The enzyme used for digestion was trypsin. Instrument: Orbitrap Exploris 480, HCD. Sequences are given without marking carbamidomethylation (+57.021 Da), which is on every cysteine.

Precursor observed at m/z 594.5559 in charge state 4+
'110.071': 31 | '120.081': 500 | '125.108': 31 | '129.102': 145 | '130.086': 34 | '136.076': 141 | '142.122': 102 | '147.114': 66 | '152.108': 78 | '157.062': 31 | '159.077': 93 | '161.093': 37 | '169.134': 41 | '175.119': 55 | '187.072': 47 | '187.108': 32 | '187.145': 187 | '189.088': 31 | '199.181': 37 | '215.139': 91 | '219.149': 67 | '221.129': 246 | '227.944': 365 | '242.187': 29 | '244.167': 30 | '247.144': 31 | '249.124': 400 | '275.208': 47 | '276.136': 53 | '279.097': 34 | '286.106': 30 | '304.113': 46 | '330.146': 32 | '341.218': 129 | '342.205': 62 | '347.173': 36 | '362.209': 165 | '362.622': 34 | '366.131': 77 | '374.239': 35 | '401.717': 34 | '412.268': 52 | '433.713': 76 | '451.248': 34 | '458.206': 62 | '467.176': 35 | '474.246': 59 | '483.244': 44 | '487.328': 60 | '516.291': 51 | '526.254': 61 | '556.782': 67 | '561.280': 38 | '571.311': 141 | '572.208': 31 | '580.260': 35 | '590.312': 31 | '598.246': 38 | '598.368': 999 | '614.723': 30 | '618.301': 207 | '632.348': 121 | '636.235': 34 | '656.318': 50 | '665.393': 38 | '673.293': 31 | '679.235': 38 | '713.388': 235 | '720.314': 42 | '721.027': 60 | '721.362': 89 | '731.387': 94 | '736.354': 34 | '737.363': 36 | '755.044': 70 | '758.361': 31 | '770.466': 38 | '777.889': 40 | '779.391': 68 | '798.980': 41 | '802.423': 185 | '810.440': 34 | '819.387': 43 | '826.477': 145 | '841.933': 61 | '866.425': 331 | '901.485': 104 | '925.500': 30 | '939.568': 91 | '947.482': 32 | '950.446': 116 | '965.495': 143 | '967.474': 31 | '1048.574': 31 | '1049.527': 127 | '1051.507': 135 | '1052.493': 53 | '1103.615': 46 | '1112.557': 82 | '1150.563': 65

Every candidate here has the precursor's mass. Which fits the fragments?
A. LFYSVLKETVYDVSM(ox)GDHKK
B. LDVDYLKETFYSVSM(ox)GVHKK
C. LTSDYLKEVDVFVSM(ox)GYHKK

C fits best. The b and y ions that match come to 3 for A, 7 for B and 16 for C.

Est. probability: 0.99
Annotated peaks: {"120.081": "imm. F", "866.425": "y_7", "187.145": "a_2", "802.423": "y_7-CH4SO", "129.102": "y_1-H2O", "965.495": "y_8", "136.076": "imm. Y", "632.348": "y_5", "901.485": "y_8-CH4SO", "215.139": "b_2", "721.362": "y_18+++ M+1", "1112.557": "y_9", "366.131": "int(SDY)", "433.713": "y_7++", "779.391": "y_6", "556.782": "y_9++", "147.114": "y_1", "841.933": "y_14++", "721.027": "y_18+++", "474.246": "y_8-H2O++", "412.268": "y_3", "275.208": "y_2", "304.113": "int(TSD)", "483.244": "y_8++", "777.889": "y_13++", "467.176": "int(TSDY)", "580.260": "b_5", "401.717": "y_7-CH4SO++", "130.086": "y_1-NH3", "451.248": "y_8-CH4SO++", "947.482": "y_8-H2O", "110.071": "imm. H", "286.106": "int(TSD-H2O)"}